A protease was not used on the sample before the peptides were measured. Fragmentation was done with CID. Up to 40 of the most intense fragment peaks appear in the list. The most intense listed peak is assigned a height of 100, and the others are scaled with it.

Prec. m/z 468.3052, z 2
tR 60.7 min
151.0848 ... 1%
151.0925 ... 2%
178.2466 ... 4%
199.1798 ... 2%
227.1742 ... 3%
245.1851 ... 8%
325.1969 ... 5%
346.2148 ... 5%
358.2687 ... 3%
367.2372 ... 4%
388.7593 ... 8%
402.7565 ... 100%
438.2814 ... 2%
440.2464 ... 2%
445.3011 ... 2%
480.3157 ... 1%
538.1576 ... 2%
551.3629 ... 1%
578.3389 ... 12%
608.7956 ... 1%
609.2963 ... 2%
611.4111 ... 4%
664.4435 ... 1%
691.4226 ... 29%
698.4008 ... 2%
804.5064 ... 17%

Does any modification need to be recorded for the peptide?
No, nothing to report.

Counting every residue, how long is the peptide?
Residue count: 9.

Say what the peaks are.
245.19 [y2]; 358.27 [y3]; 611.41 [y6]; 325.20 [b3]; 578.34 [b6]; 691.42 [b7]; 346.21 [b7++]; 804.51 [b8]; 402.76 [b8++]; 227.17 [y2-H2O]; 151.08 [b2-H2O]; 480.32 [internal PGVLL]

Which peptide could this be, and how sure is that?
APRPGVLLL, secure

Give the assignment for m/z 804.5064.
The m/z 804.5064 peak is b8, meaning the first 8 residues (APRPGVLL), charge 1+.